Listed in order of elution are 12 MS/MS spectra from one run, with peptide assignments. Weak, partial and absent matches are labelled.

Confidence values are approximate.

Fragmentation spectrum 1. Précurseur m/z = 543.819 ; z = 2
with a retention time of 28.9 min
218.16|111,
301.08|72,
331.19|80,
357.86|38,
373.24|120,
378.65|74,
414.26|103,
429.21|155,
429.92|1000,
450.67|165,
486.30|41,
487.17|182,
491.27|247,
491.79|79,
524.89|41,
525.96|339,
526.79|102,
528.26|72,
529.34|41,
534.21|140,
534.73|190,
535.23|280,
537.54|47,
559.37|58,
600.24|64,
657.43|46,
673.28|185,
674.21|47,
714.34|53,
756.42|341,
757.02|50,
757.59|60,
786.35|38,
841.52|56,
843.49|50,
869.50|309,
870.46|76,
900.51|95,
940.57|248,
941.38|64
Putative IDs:
1. SRGGEIGVIAK (prob. 0.99)
PTMs: none
Order not fixed by the main ion series: S1-R2, G4-G7
Interpreted peaks: y4+ 429.92; b8+ 756.42; b9+ 869.50; b10+ 940.57; y10-H2O++ 491.27; precursor-H2O++ 534.73; b5+ or y5+ 487.17; y2+ 218.16; y3+ 331.19; b9+ isotope 870.46; b3+ 301.08; b10+ isotope 941.38; a9+ 841.52; y9+ 843.49; b7+ 657.43; y8+ 786.35

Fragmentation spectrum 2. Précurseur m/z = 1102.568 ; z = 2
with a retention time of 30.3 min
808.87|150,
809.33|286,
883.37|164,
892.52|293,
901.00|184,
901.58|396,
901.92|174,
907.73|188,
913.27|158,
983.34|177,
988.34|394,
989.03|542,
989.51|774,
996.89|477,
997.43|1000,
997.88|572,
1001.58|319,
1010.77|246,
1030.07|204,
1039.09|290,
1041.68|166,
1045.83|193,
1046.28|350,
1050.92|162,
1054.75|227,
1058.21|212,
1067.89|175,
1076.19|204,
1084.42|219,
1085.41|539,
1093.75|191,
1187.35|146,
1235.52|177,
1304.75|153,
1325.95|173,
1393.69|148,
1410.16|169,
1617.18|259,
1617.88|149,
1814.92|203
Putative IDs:
1. SASSAPSPSQAKPSSEKVSPFK (prob. 0.60)
2. another sequence or form (prob. 0.40)
Interpreted peaks: y15++ 809.33; precursor-H2O++ 1093.75; b19++ 907.73; y17++ 901.00; b10-NH3+ 883.37; y12+ 1304.75

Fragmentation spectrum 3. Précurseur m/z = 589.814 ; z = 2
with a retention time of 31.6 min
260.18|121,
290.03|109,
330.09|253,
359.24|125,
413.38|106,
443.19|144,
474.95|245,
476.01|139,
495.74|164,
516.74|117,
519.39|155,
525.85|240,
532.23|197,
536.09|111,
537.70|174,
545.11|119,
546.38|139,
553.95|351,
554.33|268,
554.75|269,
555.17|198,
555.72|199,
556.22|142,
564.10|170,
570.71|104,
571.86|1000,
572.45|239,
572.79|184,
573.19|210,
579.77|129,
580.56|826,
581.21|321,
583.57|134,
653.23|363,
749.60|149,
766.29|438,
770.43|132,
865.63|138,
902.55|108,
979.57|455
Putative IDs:
1. AKNVIFSEDR (prob. 0.99)
PTMs: none
Order not fixed by the main ion series: F6-E8, D9-R10
Interpreted peaks: precursor-H2O++ 580.56; y8+ 979.57; y6+ 766.29; y5+ 653.23; y9++ 554.33; y7+ 865.63; y2+ 290.03; b4+ 413.38

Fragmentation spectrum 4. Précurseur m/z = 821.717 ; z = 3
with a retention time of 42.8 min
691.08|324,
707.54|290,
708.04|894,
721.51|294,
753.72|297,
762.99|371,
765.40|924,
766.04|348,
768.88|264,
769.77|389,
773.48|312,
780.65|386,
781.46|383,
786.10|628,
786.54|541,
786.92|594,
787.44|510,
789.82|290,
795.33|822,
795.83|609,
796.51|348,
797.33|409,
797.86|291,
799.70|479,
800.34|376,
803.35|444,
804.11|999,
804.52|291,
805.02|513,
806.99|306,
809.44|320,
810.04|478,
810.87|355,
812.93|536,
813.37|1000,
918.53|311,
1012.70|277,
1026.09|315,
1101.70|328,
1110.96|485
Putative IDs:
1. ENDVRKPESEDVFMEEDVAPK (prob. 0.60)
2. another sequence or form (prob. 0.40)
Interpreted peaks: y14++ 812.93; y19++ or b19++ 1110.96; b13++ 773.48; y8+ 918.53

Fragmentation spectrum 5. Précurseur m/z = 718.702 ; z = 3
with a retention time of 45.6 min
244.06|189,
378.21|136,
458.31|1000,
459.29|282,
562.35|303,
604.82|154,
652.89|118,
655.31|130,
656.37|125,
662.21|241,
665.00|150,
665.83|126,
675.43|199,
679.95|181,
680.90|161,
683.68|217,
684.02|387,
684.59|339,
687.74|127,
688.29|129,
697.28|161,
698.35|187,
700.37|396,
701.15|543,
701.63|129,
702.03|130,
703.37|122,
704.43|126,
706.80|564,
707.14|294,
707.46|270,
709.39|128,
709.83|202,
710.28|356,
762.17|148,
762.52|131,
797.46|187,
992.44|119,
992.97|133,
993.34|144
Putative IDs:
1. VASNGDTANKIGTYSLALC[+57.0215]AK (prob. 0.90)
PTMs: carbamidomethylation on C19
Order not fixed by the main ion series: V1-A2, S3-Y14, A17-L18, C19-K21
Interpreted peaks: y5+ 562.35; y6+ 675.43; b8-H2O+ 698.35; b14++ 697.28; y3+ 378.21; y19++ 992.97; y7+ 762.52

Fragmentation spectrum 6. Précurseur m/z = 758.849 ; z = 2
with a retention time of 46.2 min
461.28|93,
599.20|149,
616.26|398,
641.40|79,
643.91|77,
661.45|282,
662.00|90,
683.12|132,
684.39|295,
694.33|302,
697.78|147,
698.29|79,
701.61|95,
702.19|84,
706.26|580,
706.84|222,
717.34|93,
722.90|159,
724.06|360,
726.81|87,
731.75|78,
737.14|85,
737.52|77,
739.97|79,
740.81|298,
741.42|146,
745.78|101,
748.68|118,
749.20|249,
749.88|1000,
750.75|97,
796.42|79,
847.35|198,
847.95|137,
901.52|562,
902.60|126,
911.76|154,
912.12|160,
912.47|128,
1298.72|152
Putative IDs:
1. DSNNGQPSSNPSLIS (prob. 0.60)
2. another sequence or form (prob. 0.40)
Interpreted peaks: precursor-H2O++ 749.88; y9+ 901.52; b6+ 616.26; b13+ 1298.72; b6-NH3+ 599.20; y9+ isotope 902.60; y7+ 717.34

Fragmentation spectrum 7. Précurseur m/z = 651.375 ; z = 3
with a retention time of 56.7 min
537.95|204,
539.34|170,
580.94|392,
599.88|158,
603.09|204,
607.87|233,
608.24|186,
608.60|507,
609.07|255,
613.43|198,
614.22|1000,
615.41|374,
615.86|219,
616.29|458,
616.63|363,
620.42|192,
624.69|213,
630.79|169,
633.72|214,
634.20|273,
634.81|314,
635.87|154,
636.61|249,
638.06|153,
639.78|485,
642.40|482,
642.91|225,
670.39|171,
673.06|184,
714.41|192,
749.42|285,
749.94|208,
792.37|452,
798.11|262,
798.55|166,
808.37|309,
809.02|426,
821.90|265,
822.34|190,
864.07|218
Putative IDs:
1. ILDLAGNKITGEIPAEIGK (prob. 0.60)
2. another sequence or form (prob. 0.40)
Interpreted peaks: y6+ 614.22; y6+ isotope 615.41; y15++ 749.42; b12++ 613.43

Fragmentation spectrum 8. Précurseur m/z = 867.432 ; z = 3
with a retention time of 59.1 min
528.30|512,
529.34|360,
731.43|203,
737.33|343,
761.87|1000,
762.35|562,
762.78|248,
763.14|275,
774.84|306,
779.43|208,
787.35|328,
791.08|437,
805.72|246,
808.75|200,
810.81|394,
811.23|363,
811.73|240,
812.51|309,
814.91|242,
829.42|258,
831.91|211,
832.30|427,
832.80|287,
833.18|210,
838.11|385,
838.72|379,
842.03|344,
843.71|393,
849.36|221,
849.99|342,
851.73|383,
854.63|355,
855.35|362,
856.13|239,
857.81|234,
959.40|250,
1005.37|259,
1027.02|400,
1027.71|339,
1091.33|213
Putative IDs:
1. GTNFQC[+57.0215]FATTGDGSIVVGSLDGKIR (prob. 0.90)
PTMs: carbamidomethylation on C6
Order not fixed by the main ion series: G1-T2, N3-F4, C6-F7, G11-I15, V16-R25
Interpreted peaks: y20++ 1027.02; y17++ 838.11; b7+ 855.35; y15++ 737.33; y16++ 787.35; y23+++ 814.91; y21++ 1091.33; b15++ 779.43

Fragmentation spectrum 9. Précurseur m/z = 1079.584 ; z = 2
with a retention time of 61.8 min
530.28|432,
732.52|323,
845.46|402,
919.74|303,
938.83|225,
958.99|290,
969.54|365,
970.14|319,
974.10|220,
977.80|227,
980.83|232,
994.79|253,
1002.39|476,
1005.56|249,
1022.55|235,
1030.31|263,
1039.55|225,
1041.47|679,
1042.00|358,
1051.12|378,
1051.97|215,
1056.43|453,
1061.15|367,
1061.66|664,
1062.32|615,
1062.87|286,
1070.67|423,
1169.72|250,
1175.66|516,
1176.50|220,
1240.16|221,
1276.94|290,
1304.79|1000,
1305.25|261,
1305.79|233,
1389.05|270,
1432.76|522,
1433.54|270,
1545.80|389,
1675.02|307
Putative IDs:
1. EQLLELKETTQLSDEILR (prob. 0.90)
PTMs: none
Order not fixed by the main ion series: E1-L4, T9-Q11, S13-D14, E15-R18
Interpreted peaks: y11+ 1304.79; y12+ 1432.76; y10+ 1175.66; y4+ 530.28; precursor-H2O++ 1070.67; y7+ 845.46; y13+ 1545.80; y6+ 732.52; y14+ 1675.02; y10+ isotope 1176.50

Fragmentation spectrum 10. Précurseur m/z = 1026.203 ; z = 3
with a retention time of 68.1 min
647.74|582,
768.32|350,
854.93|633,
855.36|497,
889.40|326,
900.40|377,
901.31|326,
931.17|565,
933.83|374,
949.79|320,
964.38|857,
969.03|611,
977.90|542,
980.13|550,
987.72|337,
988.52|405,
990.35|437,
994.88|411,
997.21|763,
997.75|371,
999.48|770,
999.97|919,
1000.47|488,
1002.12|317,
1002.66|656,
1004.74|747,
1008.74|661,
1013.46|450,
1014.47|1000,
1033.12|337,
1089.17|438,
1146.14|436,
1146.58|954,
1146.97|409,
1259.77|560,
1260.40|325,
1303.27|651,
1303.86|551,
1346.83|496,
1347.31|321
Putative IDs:
1. EGPTSSNLNLQQVSTILPQFKEGFGSVAK (prob. 0.90)
PTMs: none
Order not fixed by the main ion series: E1-G2, P3-T4, N7-L8, Q12-V13, S14-Q19, F20-K29
Interpreted peaks: y21++ 1146.58; y27+++ 964.38; b19++ 1004.74; y24++ 1303.27; y16++ 854.93; y18++ 969.03; y23++ 1259.77; y25++ 1346.83; b10+ 1013.46; y20++ 1089.17; b9+ 900.40

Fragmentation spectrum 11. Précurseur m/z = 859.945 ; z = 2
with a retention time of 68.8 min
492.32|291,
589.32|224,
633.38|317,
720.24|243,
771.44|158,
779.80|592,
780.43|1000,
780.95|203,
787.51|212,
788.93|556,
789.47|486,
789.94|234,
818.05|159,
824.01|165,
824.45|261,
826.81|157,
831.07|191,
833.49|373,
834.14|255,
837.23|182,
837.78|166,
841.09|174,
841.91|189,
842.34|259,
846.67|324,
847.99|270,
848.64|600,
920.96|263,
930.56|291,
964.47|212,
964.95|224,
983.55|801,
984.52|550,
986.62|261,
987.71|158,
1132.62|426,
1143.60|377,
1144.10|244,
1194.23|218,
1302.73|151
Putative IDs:
1. SSIESGDIETAIDILR (prob. 0.60)
2. another sequence or form (prob. 0.40)
Interpreted peaks: b8+ 789.47; y8+ 930.56; b8-H2O+ 771.44; y12+ 1302.73

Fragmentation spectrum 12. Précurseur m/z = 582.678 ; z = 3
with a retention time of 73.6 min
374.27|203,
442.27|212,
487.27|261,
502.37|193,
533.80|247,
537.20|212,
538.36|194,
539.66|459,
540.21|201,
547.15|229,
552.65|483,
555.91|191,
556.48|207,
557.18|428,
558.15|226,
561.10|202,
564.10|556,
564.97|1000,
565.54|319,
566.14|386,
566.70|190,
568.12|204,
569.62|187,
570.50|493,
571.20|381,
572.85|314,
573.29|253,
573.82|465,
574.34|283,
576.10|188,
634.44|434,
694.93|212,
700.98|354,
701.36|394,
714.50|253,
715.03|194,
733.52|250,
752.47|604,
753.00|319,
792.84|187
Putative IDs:
1. [+42.0106]-SLDTVDKLVVFLAKR (prob. 0.99)
PTMs: acetylation on the N-terminus
Order not fixed by the main ion series: S1-L2, T4-D6, K7-V9, A13-R15
Interpreted peaks: y13++ 752.47; y5+ 634.44; b10++ 557.18; y4+ 487.27; y6+ 733.52; y12++ 694.93; y9++ 537.20; y3+ 374.27

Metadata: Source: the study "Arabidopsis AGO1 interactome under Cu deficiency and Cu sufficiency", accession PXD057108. The sample was taken from Arabidopsis thaliana. Recorded for this sample: strain: Col-0; material: seedlings; time: 12 days growth; extract: Strep-Tactin affinity purification of TST-AGO1 complexes. The peptides result from digestion with trypsin. Instrument = Orbitrap Fusion; fragmentation = CID. Fragments were measured at unit resolution, so match them within 0.5 m/z.